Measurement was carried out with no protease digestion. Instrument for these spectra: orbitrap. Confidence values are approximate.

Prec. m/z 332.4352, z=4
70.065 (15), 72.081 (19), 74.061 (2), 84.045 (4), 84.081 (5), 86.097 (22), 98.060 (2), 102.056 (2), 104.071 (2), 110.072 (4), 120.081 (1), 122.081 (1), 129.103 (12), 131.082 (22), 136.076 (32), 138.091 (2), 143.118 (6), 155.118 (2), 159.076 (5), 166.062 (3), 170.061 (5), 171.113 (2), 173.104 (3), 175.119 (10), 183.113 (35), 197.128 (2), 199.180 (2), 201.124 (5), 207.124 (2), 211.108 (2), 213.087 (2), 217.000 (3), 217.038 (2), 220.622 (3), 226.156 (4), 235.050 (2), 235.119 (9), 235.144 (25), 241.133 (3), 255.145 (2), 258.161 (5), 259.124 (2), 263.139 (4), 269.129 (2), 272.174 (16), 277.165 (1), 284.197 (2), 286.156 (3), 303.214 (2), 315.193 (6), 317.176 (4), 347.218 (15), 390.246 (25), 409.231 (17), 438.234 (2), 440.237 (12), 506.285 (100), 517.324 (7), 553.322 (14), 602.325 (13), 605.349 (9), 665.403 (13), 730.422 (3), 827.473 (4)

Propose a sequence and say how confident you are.
WVVDPKPDSKR 99%

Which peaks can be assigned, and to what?
390.246: y3+
72.081: imm. V
70.065: imm. P
602.325: y5+
175.119: y1+
84.081: imm. K-NH3
258.161: a2+
827.473: y7+
730.422: y6+
286.156: b2+
303.214: y2+

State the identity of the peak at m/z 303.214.
m/z 303.214 is labelled y2+, which refers to the last 2 residues (KR), charge 1+.

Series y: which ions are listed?
y1, y2, y3, y5, y6 and y7.